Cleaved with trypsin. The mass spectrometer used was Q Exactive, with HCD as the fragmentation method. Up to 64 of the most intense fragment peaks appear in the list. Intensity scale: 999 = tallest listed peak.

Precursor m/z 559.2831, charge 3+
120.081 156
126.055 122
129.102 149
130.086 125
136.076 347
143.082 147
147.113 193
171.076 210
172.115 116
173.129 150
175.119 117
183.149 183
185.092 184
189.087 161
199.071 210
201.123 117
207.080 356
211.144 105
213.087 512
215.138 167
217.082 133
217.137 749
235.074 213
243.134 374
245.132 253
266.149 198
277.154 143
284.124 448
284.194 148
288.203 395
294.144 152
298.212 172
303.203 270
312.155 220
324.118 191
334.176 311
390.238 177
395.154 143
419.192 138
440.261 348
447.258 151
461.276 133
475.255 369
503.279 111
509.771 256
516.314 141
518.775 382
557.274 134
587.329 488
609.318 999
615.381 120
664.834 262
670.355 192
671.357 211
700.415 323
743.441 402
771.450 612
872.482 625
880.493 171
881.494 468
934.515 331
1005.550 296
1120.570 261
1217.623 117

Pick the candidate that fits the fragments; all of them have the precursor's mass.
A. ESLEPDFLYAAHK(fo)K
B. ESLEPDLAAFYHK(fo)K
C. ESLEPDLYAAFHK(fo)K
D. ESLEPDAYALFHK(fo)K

Answer D: ESLEPDAYALFHK(fo)K. Matching b and y ions: 9 for A, 9 for B, 10 for C and 13 for D.

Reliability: 90%
Explained peaks: {"immonium F": 120.081, "y1-18": 129.102, "y1-17": 130.086, "immonium Y": 136.076, "y1": 147.113, "a2": 189.087, "b2-18": 199.071, "b2": 217.082, "int. PDA": 284.124, "y2": 303.203, "b3-18": 312.155, "y3": 440.261, "y8^2": 503.279, "y4": 587.329, "y10^2": 609.318, "y11-18^2": 664.834, "y5": 700.415, "y6": 771.450, "y7": 934.515, "y8": 1005.550, "y9": 1120.570, "y10": 1217.623}